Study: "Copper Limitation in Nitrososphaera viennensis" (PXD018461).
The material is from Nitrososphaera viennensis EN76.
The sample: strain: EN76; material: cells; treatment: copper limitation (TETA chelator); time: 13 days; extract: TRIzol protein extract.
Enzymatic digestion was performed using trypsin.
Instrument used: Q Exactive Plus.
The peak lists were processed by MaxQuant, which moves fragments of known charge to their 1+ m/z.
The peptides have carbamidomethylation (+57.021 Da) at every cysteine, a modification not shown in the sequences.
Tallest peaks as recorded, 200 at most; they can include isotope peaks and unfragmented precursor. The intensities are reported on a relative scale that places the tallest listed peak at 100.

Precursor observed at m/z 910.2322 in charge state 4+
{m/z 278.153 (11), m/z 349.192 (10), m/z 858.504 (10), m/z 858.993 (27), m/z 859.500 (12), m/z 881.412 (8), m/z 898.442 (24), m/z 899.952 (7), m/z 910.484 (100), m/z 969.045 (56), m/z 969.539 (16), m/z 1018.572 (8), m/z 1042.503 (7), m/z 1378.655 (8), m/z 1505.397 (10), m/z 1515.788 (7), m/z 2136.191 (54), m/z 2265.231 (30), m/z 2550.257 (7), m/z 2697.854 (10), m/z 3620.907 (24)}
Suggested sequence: QFTHLAEAKEFAETVGYPVLVRPSYVLSGVAMK
Confidence in the match: tentative
Measured neutral mass: 3636.900 Da
Peak assignments:
278.153  y_2
349.192  y_3
858.504  y_16++
2136.191  y_20
2265.231  y_21
898.442  b_8
881.412  b_8-NH3